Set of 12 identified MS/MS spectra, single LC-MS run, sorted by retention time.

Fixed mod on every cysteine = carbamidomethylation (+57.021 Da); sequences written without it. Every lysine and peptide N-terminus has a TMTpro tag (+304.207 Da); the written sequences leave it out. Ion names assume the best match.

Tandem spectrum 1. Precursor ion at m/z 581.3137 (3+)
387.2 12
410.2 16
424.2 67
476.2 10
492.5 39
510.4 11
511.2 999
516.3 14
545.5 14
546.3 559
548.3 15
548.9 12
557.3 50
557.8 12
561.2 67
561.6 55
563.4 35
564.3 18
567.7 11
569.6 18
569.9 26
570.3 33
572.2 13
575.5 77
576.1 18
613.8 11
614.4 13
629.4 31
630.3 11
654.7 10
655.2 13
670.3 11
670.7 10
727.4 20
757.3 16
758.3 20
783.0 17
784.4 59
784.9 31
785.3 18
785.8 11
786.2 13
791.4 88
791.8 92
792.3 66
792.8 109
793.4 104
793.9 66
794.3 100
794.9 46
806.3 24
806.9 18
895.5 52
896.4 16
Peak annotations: prec-H2O+++ (575.5), b4++ (424.2), b10++ (784.4), y7 (895.5), b6++ (557.3), y5 (629.4), y6 (758.3), b9++ (727.4), y7 iso1 (896.4), y5 iso1 (630.3)
Hits:
#1 ERQEHELINNR [90%]
Modified residues: only the fixed ones
Precursor mass error: +0.0 ppm
Source protein: cAMP-binding proteins-catabolite gene activator and regulatory subunit of cAMP-dependent protein kinase (KY5_5379, A0A291QFU9)
Order not fixed by the main ion series: E1-E4, L7-N9

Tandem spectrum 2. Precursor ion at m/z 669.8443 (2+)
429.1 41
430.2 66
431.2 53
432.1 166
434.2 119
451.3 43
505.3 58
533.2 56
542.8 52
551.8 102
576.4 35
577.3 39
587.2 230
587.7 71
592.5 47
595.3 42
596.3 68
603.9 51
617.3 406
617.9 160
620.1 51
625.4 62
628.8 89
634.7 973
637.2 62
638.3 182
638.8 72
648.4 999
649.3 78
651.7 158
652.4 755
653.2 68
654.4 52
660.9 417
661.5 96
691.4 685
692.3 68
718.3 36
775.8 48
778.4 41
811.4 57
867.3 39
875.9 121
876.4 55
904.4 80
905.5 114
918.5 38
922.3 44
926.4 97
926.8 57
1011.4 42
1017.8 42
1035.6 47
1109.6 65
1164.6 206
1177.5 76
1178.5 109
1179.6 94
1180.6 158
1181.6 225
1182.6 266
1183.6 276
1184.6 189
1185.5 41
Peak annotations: y6 (648.4), b4 (691.4), prec-H2O++ (660.9), b9 (1164.6), b1 (434.2), y9 (905.5), b7-H2O (904.4), y6 iso1 (649.3), b4 iso1 (692.3), b2 (505.3), b8 (1035.6), b5 (778.4), b3 (576.4)
Hits:
#1 EAADSGSLER [99%]
Modified residues: only the fixed ones
Precursor mass error: -0.5 ppm
Source protein: Adenosine deaminase (add, A0ABY3WEC8)
Order not fixed by the main ion series: G6-L8

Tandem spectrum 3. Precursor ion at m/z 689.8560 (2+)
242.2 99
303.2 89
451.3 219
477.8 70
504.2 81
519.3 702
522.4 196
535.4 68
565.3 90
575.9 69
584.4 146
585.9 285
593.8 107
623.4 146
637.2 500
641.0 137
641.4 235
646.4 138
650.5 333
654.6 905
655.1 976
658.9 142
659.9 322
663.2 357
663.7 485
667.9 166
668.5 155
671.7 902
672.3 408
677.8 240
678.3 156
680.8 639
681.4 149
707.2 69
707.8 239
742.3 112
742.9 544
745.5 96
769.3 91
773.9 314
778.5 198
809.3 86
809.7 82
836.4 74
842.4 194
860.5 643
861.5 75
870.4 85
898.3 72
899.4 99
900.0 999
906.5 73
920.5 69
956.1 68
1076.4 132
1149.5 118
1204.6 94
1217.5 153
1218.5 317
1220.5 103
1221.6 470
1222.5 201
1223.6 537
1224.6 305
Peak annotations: y5 (519.3), b5 (860.5), prec-H2O++ (680.8), b5-H2O (842.4), b3 (646.4), b7 (1076.4), b4 (745.5), b9 (1204.6), y3 (303.2), y8 (870.4), b5 iso1 (861.5)
Hits:
#1 GFHVDSEAGR [90%]
Modified residues: only the fixed ones
Precursor mass error: +0.9 ppm
Source protein: Arginine deiminase (arcA, A0A291QI64)
Order not fixed by the main ion series: G1-F2, S6-E7, A8-G9

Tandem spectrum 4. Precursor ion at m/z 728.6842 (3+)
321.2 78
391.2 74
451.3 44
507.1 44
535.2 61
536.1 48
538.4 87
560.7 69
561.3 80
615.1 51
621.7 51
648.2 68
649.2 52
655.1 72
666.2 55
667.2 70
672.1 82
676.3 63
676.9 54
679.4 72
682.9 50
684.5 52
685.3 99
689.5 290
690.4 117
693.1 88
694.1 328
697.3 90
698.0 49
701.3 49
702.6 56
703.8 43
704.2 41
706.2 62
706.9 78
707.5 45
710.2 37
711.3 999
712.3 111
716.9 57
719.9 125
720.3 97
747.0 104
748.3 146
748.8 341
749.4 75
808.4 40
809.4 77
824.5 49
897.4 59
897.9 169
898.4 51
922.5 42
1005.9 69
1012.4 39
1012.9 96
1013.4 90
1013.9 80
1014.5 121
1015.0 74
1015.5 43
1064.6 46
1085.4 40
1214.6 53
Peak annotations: y12++ (748.8), b4 (689.5), b13++ (897.9), b4 iso1 (690.4), b10++ (697.3), y3 (391.2), y9++ (560.7), b7 (1064.6)
Hits:
#1 VGLDYPDEAEREDSER [90%]
Modified residues: only the fixed ones
Precursor mass error: +0.2 ppm
Source protein: Membrane protein (KY5_0842c, A0A291Q280)
Order not fixed by the main ion series: V1-D4, Y5-D7, E8-E10, R11-D13, S14-R16

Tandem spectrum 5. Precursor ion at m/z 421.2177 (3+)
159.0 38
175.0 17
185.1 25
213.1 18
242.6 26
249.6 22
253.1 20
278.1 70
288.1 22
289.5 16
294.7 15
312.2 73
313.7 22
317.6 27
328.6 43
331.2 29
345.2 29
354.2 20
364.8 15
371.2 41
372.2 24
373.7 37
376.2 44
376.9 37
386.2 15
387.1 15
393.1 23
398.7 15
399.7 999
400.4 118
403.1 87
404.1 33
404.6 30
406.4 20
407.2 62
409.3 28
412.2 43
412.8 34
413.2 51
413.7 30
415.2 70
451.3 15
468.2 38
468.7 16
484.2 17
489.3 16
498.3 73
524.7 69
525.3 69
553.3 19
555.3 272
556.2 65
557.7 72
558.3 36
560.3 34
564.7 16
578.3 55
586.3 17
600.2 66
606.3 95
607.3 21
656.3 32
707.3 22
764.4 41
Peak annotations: y4 (555.3), b2 (606.3), y3 (498.3), y2 (312.2), y4 iso1 (556.2), a2 (578.3), b4 (764.4), imm. W (159.0), y5 (656.3), b3 (707.3), b2 iso1 (607.3)
Hits:
#1 DWTGWHR [99%]
Modified residues: only the fixed ones
Precursor mass error: -0.9 ppm
Source protein: Ferrous iron transport periplasmic protein EfeO, contains peptidase-M75 domain and (Frequently) cupredoxin-like domain (KY5_2273, A0A291Q6D4)
Order not fixed by the main ion series: D1-W2, H6-R7

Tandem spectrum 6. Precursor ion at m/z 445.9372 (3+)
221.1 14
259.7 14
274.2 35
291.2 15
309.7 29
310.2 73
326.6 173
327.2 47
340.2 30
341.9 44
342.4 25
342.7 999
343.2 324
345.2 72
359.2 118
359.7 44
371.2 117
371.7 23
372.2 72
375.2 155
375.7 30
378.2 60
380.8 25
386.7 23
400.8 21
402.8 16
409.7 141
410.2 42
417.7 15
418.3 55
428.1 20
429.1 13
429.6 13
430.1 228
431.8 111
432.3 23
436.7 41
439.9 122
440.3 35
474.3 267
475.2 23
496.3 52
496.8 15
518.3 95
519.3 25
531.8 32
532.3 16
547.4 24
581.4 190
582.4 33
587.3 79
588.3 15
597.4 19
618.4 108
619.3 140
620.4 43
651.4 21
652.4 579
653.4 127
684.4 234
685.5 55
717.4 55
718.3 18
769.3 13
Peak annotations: y6++ (342.7), b3 (652.4), y4 (474.3), y6 (684.4), b2 (581.4), b4++ (375.2), b3 iso1 (653.4), prec-H2O+++ (439.9), b5++ (431.8), y5 (587.3), y3 (345.2), y7++ (378.2), y6 iso1 (685.5), b1 (418.3), b6++ (496.3), y2 (274.2), b2 iso1 (582.4), b7++ (531.8), y4 iso1 (475.2), y5 iso1 (588.3)
Hits:
#1 LYAPLEAVR [99%]
Modified residues: only the fixed ones
Precursor mass error: +1.1 ppm
Source protein: Large ribosomal subunit protein uL1 (rplA, A0A291QDL4)
Order not fixed by the main ion series: V8-R9

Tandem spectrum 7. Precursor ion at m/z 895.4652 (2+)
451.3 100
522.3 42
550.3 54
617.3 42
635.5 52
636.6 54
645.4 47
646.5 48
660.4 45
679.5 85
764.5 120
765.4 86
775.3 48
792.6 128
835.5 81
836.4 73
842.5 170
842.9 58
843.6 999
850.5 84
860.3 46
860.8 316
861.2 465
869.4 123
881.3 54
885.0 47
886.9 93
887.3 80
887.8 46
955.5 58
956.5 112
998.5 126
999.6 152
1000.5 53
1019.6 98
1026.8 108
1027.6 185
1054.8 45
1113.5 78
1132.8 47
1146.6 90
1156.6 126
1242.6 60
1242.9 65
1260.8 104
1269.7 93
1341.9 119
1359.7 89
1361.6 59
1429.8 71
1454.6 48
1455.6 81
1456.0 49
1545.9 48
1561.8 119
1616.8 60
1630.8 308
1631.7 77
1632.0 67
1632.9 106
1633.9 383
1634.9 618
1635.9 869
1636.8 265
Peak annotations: y8 (792.6), b6 (998.5), b4 (764.5), y10 (1026.8), prec-H2O++ (886.9), b5 (835.5), y9 (955.5), b3 (635.5), y7 (645.4), b2 (522.3)
Hits:
#1 GCLEAYFSGAALAR [90%]
Modified residues: only the fixed ones
Precursor mass error: +0.3 ppm
Source protein: Mlc, transcriptional repressor of MalT (The transcriptional activator of maltose regulon) and manXYZ operon (KY5_6925, A0A291QKF6)
Order not fixed by the main ion series: G1-C2, S8-R14

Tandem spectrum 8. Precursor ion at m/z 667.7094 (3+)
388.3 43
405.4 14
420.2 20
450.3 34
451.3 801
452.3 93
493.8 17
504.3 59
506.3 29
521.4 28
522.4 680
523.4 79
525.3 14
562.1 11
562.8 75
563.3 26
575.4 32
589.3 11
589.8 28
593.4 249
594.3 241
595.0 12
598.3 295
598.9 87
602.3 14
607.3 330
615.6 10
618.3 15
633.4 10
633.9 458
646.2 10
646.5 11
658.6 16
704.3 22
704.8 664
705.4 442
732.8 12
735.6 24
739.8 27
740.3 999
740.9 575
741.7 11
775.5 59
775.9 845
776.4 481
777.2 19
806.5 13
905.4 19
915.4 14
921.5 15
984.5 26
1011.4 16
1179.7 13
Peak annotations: b12++ (740.3), b13++ (775.9), y1 (451.3), y2 (522.4), b11++ (704.8), b9++ (633.9), b8++ (598.3), y3 (593.4), y1 iso1 (452.3), y2 iso1 (523.4), b7++ (562.8), y2-H2O (504.3), y3-H2O (575.4), y5 (735.6)
Hits:
#1 YDEAVELAAAAAAK [90%]
Modified residues: only the fixed ones
Precursor mass error: -0.6 ppm
Source protein: Aldehyde dehydrogenase (KY5_1575c, A0A291Q520)
Order not fixed by the main ion series: Y1-L7

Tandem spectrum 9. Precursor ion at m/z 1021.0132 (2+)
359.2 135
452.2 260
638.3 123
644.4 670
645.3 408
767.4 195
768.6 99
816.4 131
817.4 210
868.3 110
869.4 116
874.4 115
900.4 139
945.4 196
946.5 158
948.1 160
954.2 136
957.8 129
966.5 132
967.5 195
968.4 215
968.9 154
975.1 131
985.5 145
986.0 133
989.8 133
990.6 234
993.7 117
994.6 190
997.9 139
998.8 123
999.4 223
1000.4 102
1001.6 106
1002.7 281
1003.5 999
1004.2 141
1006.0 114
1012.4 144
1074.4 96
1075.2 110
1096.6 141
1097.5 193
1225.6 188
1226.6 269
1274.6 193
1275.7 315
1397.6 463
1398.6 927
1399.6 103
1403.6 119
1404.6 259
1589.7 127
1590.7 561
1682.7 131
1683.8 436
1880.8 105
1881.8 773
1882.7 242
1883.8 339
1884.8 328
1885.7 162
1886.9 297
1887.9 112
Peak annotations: y6 (644.4), b9 (1397.6), b1 (452.2), y9 (945.4), b5 (967.5), b3 (767.4), y12 (1274.6), b7 (1225.6), b6 (1096.6), y3 (359.2), b12 (1682.7), y8 (816.4), y14 (1589.7), b2 (638.3), y13 (1403.6), b4 (868.3), y10 (1074.4)
Hits:
#1 FWETVEEGDLGDLAR [99%]
Modified residues: only the fixed ones
Precursor mass error: -0.3 ppm
Source protein: Malonyl CoA-acyl carrier protein transacylase (KY5_7335, A0A291QLL4)
Order not fixed by the main ion series: G8-D9, L10-D12, L13-R15

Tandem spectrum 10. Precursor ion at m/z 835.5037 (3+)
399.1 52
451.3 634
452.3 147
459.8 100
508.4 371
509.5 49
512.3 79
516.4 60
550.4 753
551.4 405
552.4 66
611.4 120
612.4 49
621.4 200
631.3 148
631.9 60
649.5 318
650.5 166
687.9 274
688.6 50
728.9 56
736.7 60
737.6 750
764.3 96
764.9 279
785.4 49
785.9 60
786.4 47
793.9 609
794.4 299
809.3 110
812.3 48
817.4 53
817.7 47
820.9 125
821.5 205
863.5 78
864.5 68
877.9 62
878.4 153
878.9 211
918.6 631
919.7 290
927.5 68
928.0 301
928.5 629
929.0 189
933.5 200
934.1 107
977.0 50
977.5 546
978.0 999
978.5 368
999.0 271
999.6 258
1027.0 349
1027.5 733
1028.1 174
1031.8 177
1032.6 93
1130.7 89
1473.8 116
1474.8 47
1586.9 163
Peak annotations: b13++ (737.6), b19++ (1027.5), y1 (451.3), y6 (918.6), b14++ (793.9), y2 (508.4), y6 iso1 (919.7), b12++ (687.9), b18++ (999.0), y5 (821.5), b17-H2O++ (933.5), y3 (621.4), y7 (1031.8), b14 (1586.9), b11++ (631.3), y1 iso1 (452.3), b13 (1473.8), y6++ (459.8), y7 iso1 (1032.6), y8 (1130.7), y7++ (516.4), y2 iso1 (509.5), b13 iso1 (1474.8)
Hits:
#1 VVVDASNGSAGLVLPSLLGK [90%]
Modified residues: only the fixed ones
Precursor mass error: +0.9 ppm
Source protein: Mannose-1-phosphate guanylyltransferase / Phosphomannomutase (KY5_1117c, A0A291Q3S1)
Order not fixed by the main ion series: V1-G11, S16-L17

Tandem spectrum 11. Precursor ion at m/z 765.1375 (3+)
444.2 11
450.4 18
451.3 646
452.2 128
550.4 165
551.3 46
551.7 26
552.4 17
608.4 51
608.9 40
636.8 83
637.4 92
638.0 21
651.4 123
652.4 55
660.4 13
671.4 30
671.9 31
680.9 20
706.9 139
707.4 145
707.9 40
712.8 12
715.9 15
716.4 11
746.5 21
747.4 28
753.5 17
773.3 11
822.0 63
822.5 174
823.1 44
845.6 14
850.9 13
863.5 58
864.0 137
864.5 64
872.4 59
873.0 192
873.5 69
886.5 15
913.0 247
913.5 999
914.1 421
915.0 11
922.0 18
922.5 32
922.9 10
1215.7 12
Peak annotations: b17-H2O++ (913.5), y1 (451.3), b16++ (873.0), b15++ (822.5), y2 (550.4), b13-H2O++ (706.9), b16-H2O++ or b16-NH3++ (864.0), y1 iso1 (452.2), y3 (651.4), b11++ (637.4), y3 iso1 (652.4), b10++ (608.4), y2 iso1 (551.3), b12-H2O++ (671.4), b9++ (551.7), y4-H2O (746.5), b7 (886.5), b5 (660.4)
Hits:
#1 GAGVAILTDLGSAVLTVK [90%]
Modified residues: only the fixed ones
Precursor mass error: -0.3 ppm
Source protein: Phosphoenolpyruvate-dihydroxyacetone phosphotransferase, subunit DhaM, DHA-specific IIA component (KY5_0813, A0A291Q265)
Order not fixed by the main ion series: G1-A5, T8-D9, S12-L15

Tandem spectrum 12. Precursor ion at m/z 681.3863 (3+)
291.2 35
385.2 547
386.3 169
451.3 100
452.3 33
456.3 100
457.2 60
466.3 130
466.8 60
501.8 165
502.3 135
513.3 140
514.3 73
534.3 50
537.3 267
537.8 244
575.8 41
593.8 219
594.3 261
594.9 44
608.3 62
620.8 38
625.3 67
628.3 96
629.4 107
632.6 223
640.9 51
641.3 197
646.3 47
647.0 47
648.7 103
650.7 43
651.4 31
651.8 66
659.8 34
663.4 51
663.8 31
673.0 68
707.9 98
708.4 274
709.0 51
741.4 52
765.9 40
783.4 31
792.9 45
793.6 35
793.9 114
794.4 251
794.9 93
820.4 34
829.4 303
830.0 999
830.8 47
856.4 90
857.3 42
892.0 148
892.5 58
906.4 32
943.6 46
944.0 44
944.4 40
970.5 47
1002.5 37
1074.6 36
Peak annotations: y3 (385.2), b14++ (829.4), b8++ (537.3), b9++ (594.3), b13++ (794.4), y3 iso1 (386.3), y5 (513.3), b6++ (466.3), y13++ (648.7), y4 (456.3), b11++ (707.9), y6 (628.3), y8 (856.4), y7 (741.4), y8 iso1 (857.3), b7 (1002.5), b10++ (651.4)
Hits:
#1 ALEEIAAALDLDGAPLR [90%]
Modified residues: only the fixed ones
Precursor mass error: -0.5 ppm
Source protein: UvrABC system protein C (uvrC, A0A291Q632)
Order not fixed by the main ion series: A1-E4, I5-A6, P15-R17

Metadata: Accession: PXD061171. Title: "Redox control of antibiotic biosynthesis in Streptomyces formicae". Species: Streptomyces formicae. Sample details: material: whole-cell biomass; medium: SFM agar; time: 5 days growth. Proteins were proteolysed with trypsin. Acquired on Orbitrap Eclipse with CID. Fragment m/z values are accurate only to about 0.5.